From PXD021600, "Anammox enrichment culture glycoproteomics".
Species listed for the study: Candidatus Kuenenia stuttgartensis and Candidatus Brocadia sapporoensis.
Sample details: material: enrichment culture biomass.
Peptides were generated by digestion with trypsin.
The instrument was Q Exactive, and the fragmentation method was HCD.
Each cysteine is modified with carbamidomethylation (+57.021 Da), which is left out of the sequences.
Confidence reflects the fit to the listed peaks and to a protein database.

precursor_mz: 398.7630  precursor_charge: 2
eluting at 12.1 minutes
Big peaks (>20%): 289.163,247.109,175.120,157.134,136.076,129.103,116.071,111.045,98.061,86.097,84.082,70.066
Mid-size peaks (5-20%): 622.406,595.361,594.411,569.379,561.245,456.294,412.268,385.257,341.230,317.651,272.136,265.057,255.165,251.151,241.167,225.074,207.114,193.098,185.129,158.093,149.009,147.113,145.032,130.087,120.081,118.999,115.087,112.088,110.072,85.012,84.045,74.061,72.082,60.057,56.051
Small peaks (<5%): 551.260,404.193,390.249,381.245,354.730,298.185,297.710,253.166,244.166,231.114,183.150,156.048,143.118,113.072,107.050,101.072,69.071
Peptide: ALRAPLR
How sure: 0.90
Alternative assignments: none
Modifications: none
Formula: C35H65N13O8
Calculated monoisotopic mass: 795.5079 Da
Residues the ladder does not order: A1-L2
Peak annotations:
70.07 imm. P
86.10 imm. L/I
112.09 imm. R-NH3
157.13 a2+
158.09 y1-NH3+
175.12 y1+
185.13 b2+
255.17 b5++
298.19 y5-NH3++
341.23 b3+
354.73 y6-NH3++
385.26 y3+
390.25 parent-NH3++
412.27 b4+
456.29 y4+
594.41 a6+
622.41 b6+